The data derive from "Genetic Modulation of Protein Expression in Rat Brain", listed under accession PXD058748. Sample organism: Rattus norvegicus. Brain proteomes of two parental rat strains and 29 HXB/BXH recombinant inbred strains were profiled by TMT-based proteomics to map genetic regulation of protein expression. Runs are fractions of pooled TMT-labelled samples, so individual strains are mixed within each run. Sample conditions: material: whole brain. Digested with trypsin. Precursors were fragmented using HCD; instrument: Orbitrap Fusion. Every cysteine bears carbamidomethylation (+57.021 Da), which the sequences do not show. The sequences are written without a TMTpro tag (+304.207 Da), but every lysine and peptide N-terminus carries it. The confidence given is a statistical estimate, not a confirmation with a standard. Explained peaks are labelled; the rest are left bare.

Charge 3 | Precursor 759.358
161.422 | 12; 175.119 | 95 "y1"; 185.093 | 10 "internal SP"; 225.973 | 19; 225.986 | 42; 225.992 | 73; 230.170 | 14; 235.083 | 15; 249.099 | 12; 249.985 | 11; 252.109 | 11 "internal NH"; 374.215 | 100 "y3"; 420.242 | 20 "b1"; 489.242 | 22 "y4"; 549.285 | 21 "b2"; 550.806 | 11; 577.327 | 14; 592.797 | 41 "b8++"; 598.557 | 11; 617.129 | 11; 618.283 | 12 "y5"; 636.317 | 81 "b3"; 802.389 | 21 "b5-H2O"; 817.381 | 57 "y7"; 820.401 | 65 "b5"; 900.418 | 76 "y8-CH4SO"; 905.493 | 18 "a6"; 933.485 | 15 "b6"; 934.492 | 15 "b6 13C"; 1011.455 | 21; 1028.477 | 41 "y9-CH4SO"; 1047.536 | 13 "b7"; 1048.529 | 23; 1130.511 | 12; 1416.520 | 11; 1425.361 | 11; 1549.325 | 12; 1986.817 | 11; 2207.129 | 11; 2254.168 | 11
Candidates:
1. DESPSINHQM(ox)AQEDAQR: firm, 99%
Modifications: oxidation on M10 | Elemental formula: C85[13C]7H147N27[15N]2O36S | Intensity explained: 67% | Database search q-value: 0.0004 | Protein: Annexin (Anxa7, F7F6D1) | Residues: 341-357 | Protein's organism: Rattus norvegicus